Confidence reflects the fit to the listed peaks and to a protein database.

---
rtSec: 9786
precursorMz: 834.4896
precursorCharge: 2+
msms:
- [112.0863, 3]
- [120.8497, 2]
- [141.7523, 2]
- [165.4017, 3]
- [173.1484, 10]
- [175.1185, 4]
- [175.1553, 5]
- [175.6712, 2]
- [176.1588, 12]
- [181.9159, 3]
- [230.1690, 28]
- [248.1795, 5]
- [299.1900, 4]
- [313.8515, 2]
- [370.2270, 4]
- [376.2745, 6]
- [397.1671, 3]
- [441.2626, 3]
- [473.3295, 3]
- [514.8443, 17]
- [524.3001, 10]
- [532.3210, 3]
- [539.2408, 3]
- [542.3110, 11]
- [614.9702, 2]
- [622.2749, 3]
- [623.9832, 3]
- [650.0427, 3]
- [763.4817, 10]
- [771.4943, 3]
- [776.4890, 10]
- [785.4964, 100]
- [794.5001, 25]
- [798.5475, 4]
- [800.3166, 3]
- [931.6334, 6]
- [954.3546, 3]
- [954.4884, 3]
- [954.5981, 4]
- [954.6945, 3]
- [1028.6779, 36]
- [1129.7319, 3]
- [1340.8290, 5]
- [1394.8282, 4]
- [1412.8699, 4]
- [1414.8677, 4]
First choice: [TMT6plex]-S[Phospho]AATPPTK[TMT6plex]K[TMT6plex]
Chance of being right: 99%
Molecular formula: C63[13C]12H130N14[15N]3O22P
Error: +1.1 ppm
Share of listed intensity explained: 57%
Bond coverage: 5 of 8
Protein's organism: Chlamydomonas reinhardtii
Residues whose order the peaks leave open: P6-K8
Peak labels: y1 +K[TMT6plex] = 376.2745; y4 +PTK[TMT6plex] = 931.6334; y5 +P = 1028.6779; y5++ = 514.8443; y6 +T = 1129.7319; b1 +[TMT6plex]-S[Phospho] = 397.1671; b3 +AA = 539.2408; b2-H3PO4 = 370.2270; b3-H3PO4 = 441.2626; b4-H3PO4 = 542.3110; b4-H2O = 622.2749; precursor-H3PO4++ = 785.4964; whole tag = 230.1690

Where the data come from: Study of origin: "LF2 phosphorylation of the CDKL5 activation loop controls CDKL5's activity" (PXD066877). The biological source of the sample is Chlamydomonas reinhardtii. Experimental condition: method: TMT 6-plex, Q Exactive Plus. Protease used: trypsin. The spectra were recorded with HCD fragmentation.